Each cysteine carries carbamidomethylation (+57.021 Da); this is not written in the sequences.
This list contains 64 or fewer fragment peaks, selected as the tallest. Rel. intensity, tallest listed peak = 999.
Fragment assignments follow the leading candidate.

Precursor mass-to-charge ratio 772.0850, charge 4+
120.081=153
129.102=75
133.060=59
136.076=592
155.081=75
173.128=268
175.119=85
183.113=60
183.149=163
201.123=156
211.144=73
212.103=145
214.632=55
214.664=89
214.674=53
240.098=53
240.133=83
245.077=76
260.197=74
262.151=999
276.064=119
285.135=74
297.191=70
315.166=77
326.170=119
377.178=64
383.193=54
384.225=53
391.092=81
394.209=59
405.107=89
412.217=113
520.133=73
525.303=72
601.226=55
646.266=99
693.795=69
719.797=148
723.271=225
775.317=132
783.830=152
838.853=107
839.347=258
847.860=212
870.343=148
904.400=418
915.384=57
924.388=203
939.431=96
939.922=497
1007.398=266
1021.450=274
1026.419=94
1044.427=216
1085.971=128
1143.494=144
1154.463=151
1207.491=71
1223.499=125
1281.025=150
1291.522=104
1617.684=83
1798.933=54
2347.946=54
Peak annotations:
  175.119 y(1) +R
  262.151 y(2) +S
  377.178 y(3) +N(+0.98)
  723.271 y(6) +GCE
  870.343 y(7) +F
  1007.398 y(8) +H
  1154.463 y(9) +F
  1291.522 y(10) +H
  646.266 y(10)++
  719.797 y(11)++ +F
  783.830 y(12)++ +Q
  847.860 y(13)++ +Q
  904.400 y(14)++ +L
  939.922 y(15)++ +A
  1021.450 y(16)++ +Y
  1085.971 y(17)++ +E
  1143.494 y(18)++ +D
  1223.499 y(19)++ +C
  924.388 y(22)+++ +PLD
  201.123 b(2) +LS
  315.166 b(4) +GG
  412.217 b(5) +P
  525.303 b(6) +L
  915.384 b(9) +DCD
  1044.427 b(10) +E
  1207.491 b(11) +Y
  775.317 y(12)-NH3++
  838.853 y(13)-H2O++
  839.347 y(13)-NH3++
  183.113 b(2)-H2O
  240.133 b(3)-H2O
  394.209 b(5)-H2O
  1026.419 b(10)-H2O
  173.128 a(2)
  384.225 a(5)
  155.081 int. GP
  183.149 int. PL-CO
  211.144 int. PL
  212.103 int. GGP
  245.077 int. DE
  276.064 int. DC
  285.135 int. FH
  326.170 int. PLD
  383.193 int. GPLD
  391.092 int. DCD
  405.107 int. CDE
  520.133 int. DCDE
  601.226 int. PLDCD
  120.081 F immonium
  136.076 Y immonium
Candidates, best first: {"LSGGPLDCDEYALQQFHFHFGCEN(+0.98)SR": "99%"}
Modified residues: deamidation on N24; Elemental formula: C134H189N37O44S2; Backbone bonds with an ion: 21 of 25; Organism: Stylophora pistillata; Precursor neutral mass: 3084.311 Da; Order not shown by the fragments: L1-S2, G21-E23

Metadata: Taxon: Stylophora pistillata. For digestion, trypsin was used. The spectra were recorded on Q Exactive HF.